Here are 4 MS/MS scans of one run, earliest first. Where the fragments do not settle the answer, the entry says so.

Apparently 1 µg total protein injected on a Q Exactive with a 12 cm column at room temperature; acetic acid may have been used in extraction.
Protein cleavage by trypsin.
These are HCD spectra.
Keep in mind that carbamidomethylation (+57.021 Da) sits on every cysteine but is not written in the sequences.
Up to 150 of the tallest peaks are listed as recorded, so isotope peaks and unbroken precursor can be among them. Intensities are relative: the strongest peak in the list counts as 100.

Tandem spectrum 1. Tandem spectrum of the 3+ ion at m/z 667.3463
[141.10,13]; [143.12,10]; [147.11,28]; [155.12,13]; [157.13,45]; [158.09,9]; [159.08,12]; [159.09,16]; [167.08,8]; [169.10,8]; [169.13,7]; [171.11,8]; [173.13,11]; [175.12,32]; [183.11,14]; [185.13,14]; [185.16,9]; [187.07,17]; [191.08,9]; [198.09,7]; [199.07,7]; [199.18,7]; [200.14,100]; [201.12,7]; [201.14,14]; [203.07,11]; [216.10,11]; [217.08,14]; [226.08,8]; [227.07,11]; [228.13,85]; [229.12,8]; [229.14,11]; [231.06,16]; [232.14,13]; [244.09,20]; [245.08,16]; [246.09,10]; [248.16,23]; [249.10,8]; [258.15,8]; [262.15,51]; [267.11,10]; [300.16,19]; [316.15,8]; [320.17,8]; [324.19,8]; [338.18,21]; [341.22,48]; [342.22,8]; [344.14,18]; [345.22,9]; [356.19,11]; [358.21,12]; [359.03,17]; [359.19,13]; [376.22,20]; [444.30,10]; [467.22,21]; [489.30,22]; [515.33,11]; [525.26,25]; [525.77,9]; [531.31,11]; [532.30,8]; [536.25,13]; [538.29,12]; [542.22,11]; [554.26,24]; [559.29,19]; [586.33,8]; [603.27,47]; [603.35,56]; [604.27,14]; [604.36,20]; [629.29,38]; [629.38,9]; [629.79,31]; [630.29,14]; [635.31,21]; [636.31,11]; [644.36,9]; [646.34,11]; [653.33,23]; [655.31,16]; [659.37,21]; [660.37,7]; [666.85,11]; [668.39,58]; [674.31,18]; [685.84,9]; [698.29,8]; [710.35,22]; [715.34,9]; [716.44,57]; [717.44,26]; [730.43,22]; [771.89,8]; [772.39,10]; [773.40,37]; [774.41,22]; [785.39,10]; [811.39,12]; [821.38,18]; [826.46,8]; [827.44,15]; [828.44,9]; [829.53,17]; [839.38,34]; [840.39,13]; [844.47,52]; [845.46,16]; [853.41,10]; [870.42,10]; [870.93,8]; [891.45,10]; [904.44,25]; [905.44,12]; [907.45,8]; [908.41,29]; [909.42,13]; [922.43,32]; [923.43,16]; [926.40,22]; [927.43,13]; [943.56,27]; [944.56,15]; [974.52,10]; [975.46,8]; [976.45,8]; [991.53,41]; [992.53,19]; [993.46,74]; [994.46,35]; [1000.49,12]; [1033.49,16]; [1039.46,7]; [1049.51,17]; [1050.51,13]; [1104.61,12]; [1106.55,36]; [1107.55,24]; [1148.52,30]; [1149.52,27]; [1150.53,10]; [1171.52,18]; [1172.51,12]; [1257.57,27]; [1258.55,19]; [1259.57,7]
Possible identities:
- SIHESVGESMNLINLQTK, 99%
Monoisotopic mass: 1999.0044 Da
Ion assignments:
y1: 147.11
a2: 173.13
b2-H2O: 183.11
b2: 201.12
y2: 248.16
int ESV: 316.15
b3-H2O: 320.17
b3: 338.18
int NLI: 341.22
int NLI isotope: 342.22
int NLQ: 356.19
y3-H2O: 358.21
y3-NH3: 359.19
y3: 376.22
b4: 467.22
y4: 489.30
b5-H2O: 536.25
b5: 554.26
y5-NH3: 586.33
y5: 603.35
b6-H2O: 635.31
b6-H2O isotope: 636.31
b6: 653.33
b7: 710.35
y6: 716.44
a8: 811.39
b8-H2O: 821.38
y7: 829.53
b8: 839.38
b8 isotope: 840.39
y16-H2O 2+: 891.45
b9-H2O: 908.41
b9-H2O isotope: 909.42
y8: 943.56
y8 isotope: 944.56
b10-H2O: 1039.46
b11: 1171.52
b11 isotope: 1172.51
Probable co-eluting peptide: DDLFNTNAGIVR (2+), giving y1 175.12, b2 231.06, b3 344.14, y4 444.30, y5 515.33, y6 629.38, y7 730.43, y8 844.47

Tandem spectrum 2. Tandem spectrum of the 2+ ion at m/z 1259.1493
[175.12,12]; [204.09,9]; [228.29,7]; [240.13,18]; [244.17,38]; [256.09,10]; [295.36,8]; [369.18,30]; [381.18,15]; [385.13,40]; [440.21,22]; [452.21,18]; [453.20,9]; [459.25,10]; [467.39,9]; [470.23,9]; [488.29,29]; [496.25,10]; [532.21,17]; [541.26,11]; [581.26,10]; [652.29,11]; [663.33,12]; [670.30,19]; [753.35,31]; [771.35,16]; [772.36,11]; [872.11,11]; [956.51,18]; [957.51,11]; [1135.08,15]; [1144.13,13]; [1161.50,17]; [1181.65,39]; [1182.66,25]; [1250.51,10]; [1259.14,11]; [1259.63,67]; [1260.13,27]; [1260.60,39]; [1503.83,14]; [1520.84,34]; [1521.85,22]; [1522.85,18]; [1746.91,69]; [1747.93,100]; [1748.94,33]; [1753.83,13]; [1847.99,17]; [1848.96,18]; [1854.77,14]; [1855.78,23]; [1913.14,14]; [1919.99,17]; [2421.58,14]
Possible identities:
- ETPAAEATPEPEIPKPEEIPFPK, 90%
Monoisotopic mass: 2516.2686 Da
Ion assignments:
int PAA: 240.13
y2: 244.17
int PAAE: 369.18
b4-H2O: 381.18
int PAAEA: 440.21
b5-H2O: 452.21
int PEPE: 453.20
b5: 470.23
y4: 488.29
int PAAEAT: 541.26
b6-H2O: 581.26
b7-H2O: 652.29
b7: 670.30
b8-H2O: 753.35
b8: 771.35
b8 isotope: 772.36
y8: 956.51
y8 isotope: 957.51
y21-H2O 2+: 1135.08
y10: 1181.65
y10 isotope: 1182.66
prec 2+: 1259.14
y13-NH3: 1503.83
y13: 1520.84
y13 isotope: 1521.85
y13 2nd isotope: 1522.85
y16: 1847.99

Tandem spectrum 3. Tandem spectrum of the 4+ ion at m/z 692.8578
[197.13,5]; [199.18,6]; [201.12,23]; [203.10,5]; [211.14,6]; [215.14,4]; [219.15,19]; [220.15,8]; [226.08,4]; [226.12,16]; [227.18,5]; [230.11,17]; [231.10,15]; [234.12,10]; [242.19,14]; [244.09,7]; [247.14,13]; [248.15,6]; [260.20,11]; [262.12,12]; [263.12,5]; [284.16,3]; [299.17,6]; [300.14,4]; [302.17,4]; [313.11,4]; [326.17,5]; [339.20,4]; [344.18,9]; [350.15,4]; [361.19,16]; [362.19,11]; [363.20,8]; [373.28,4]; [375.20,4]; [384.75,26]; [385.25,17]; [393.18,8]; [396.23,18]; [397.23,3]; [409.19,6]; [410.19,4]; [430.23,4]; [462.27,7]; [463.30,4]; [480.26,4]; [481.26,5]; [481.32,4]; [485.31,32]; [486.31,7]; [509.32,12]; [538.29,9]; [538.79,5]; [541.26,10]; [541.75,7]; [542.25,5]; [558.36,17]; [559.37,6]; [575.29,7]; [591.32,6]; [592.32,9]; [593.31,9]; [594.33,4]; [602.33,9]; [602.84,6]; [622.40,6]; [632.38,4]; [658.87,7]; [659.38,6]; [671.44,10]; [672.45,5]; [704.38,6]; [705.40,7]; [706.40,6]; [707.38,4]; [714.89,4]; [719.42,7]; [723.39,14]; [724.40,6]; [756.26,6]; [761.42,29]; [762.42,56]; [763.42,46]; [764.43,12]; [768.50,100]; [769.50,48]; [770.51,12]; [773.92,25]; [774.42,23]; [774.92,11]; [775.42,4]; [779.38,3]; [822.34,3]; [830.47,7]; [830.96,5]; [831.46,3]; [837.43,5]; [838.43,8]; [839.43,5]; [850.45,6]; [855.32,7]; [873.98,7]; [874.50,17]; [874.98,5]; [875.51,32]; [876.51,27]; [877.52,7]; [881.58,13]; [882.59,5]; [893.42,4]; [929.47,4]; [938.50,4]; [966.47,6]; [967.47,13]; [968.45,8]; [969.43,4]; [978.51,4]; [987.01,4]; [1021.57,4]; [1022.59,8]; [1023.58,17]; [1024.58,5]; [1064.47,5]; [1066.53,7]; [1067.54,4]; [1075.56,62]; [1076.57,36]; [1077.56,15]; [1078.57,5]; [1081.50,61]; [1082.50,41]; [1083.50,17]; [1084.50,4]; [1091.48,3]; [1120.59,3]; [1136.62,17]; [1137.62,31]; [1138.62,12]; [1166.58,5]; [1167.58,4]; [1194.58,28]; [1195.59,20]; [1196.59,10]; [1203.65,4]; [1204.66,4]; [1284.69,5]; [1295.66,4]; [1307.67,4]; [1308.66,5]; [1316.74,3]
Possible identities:
- TVTQYWNESLTELKPQMSFPQLK, 99%
Monoisotopic mass: 2767.3891 Da
Ion assignments:
b2: 201.12
y2-H2O: 242.19
y2: 260.20
b3-H2O: 284.16
b3: 302.17
int LTE-H2O: 326.17
int PQL: 339.20
int LTE: 344.18
int TQY: 393.18
b4: 430.23
y4: 485.31
y4 isotope: 486.31
y9 2+: 538.29
y9 2+ isotope: 538.79
b5-H2O: 575.29
y10 2+: 602.33
y10 2+ isotope: 602.84
y5: 632.38
y11 2+: 658.87
y11 2+ isotope: 659.38
y12-NH3 2+: 714.89
y12 2+: 723.39
y13 2+: 773.92
y13 2+ isotope: 774.42
y13 2+ 2nd isotope: 774.92
y13 2+ 3rd isotope: 775.42
b6: 779.38
y14 2+: 830.47
y14 2+ isotope: 830.96
y14 2+ 2nd isotope: 831.46
b14-H2O 2+: 838.43
y7: 850.45
y15 2+: 873.98
b7: 893.42
y16 2+: 938.50
y8: 978.51
y17-NH3 2+: 987.01
y9: 1075.56
y9 isotope: 1076.57
y9 2nd isotope: 1077.56
y9 3rd isotope: 1078.57
b9-H2O: 1091.48
y10: 1203.65
y10 isotope: 1204.66
y11: 1316.74
Probable co-eluting peptide: VFNFLGLEVSTR (2+), giving b2 247.14, b3 361.19, y3 363.20, y4 462.27, y7 761.42, y8 874.50, y9 1021.57

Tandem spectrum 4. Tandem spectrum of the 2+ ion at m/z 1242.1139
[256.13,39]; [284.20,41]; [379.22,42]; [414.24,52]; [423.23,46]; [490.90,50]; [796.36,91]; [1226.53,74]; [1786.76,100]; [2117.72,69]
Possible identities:
- LSNVVIAFAENVETAENCVFEK, 60%
- something else, 40%
Ion assignments:
int VIA: 284.20
b4: 414.24
y3: 423.23
y6: 796.36
y10: 1226.53